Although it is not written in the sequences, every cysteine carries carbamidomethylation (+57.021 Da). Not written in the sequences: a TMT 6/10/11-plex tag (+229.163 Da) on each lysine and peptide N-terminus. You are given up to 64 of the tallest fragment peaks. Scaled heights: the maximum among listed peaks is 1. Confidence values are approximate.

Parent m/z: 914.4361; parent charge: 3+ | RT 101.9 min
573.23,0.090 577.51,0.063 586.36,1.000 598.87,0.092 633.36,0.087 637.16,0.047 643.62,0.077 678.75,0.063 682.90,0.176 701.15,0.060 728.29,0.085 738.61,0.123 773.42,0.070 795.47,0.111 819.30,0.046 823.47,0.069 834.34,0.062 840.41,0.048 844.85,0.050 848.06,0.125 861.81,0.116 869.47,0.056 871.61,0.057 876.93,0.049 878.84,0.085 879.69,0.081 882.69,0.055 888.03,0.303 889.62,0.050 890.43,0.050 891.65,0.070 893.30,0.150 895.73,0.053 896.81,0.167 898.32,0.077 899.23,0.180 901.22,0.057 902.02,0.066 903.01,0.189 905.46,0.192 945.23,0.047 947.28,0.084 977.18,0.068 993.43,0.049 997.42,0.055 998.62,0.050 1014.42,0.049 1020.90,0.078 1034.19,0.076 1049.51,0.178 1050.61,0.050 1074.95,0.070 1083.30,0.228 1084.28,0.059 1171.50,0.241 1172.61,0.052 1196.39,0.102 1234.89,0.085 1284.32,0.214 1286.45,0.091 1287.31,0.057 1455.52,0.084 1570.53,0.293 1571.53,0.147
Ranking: {"FMEPDSLFCVDPPEFQGQNVR": "near certain"}
Share of listed intensity explained: 50%; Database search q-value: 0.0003; Source protein: Leucine-rich repeat neuronal protein 3 (Lrrn3, Q8CBC6); Position in protein: 388-408; Species: Mus musculus; Precursor neutral mass: 2740.286 Da; Residues whose order the peaks leave open: F1-E3, P4-L7, C9-V10, G17-N19
Annotation: y5 = 573.23, y6 = 701.15, y7 = 848.06, y8 = 977.18, y10 = 1171.50, y10^2 = 586.36, y11 = 1286.45, y11^2 = 643.62, y13^2 = 773.42, b3 = 637.16, b7 = 1049.51, b8 = 1196.39, b8^2 = 598.87, b10 = 1455.52, b10^2 = 728.29, b11 = 1570.53, b12^2 = 834.34, b13^2 = 882.69, b15^2 = 1020.90, b19^2 = 1234.89, b20^2 = 1284.32, b14^2 or y16^2 = 947.28, b7+i = 1050.61, y10+i = 1172.61, y11+i = 1287.31, b11+i = 1571.53

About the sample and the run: The origin of the sample is Mus musculus. The protease here was trypsin. Fragmentation: CID. Fragments were measured at unit resolution, so match them within 0.5 m/z.